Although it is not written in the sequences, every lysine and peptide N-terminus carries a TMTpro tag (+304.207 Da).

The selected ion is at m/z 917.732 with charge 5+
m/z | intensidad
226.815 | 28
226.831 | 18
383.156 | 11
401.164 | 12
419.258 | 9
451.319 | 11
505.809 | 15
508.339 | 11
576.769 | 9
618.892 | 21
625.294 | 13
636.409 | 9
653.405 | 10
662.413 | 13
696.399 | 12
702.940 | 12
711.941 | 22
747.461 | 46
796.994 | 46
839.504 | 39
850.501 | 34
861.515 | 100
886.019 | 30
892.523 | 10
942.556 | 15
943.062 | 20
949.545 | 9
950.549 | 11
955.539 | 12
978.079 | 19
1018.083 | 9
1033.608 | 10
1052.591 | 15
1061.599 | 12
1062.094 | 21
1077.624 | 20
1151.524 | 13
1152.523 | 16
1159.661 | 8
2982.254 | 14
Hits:
#1 GKTDLISVAVEPTDSPVIAQALAGEEIKPGPHK - 99%
Calculated mass: 4583.6321 Da
Explained intensity: 73%
Measured neutral mass: 4583.624 Da
What each peak is:
int PTDS: 401.164
y1: 451.319
b4²⁺: 505.809
b6²⁺: 618.892
y6²⁺: 636.409
b7-H2O²⁺: 653.405
b7²⁺: 662.413
b8-H2O²⁺: 702.940
b8²⁺: 711.941
b9²⁺: 747.461
b10²⁺: 796.994
y5: 839.504
y10²⁺: 850.501
b11²⁺: 861.515
y11²⁺: 886.019
y12²⁺: 942.556
y12²⁺+i: 943.062
y13²⁺: 978.079
b14²⁺: 1018.083
b15-H2O²⁺: 1052.591
b15²⁺: 1061.599
b15²⁺+i: 1062.094
y15²⁺: 1077.624
b17²⁺: 1159.661
Probably mixed in: NPGADDYNPLYIYGPVGMGK/3 at m/z 917.14, with y2 508.339, y4 696.399, y6 892.523, y7 949.545, b8 1151.524

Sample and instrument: Digestion was done with trypsin. Instrument used: Orbitrap Fusion Lumos.